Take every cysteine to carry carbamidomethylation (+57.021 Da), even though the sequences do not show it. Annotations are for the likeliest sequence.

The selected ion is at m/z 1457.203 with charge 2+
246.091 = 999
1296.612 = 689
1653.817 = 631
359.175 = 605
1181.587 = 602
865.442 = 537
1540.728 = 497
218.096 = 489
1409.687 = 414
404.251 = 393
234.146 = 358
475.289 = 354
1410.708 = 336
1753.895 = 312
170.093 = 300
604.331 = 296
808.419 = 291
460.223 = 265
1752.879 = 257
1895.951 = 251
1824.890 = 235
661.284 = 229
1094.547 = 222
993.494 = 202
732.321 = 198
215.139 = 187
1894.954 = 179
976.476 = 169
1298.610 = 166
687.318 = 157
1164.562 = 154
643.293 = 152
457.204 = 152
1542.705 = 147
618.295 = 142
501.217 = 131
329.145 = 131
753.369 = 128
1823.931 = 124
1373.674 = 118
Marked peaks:
y2 +SK: 234.15
y4 +GI: 404.25
y5 +A: 475.29
y6 +E: 604.33
y8 +GF: 808.42
y9 +G: 865.44
y10 +Q: 993.49
y11 +T: 1094.55
y12 +S: 1181.59
y13 +D: 1296.61
y14 +I: 1409.69
y15 +M: 1540.73
y16 +L: 1653.82
y17 +V: 1752.88
y18 +A: 1823.93
y19 +A: 1894.95
b2 +NM: 246.09
b3 +I: 359.18
b4 +T: 460.22
b6 +GT: 618.30
b14: 1373.67
y10-17: 976.48
y12-17: 1164.56
b7-18: 687.32
a2: 218.10
internal IT: 215.14
internal ADAA: 329.15
y17+i: 1753.90
y19+i: 1895.95
Suggested sequence: NMITGTSQADAAVLMIDSTQGGFEAGISK
Conf.: very high, 99%
Could also be: none
Intensity explained: 82%
Bond coverage: 20 of 28
Residues the ladder does not order: N1-M2, G5-T6, S7-D10, G22-F23, G26-I27, S28-K29

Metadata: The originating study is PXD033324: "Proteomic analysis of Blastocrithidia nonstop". Sample details: organism: Blastocrithidia nonstop; strain: p57; material: cells; extract: tryptic peptides (FASP). The digesting enzyme was trypsin. The spectra come from LTQ Orbitrap Elite, and fragmentation was by HCD.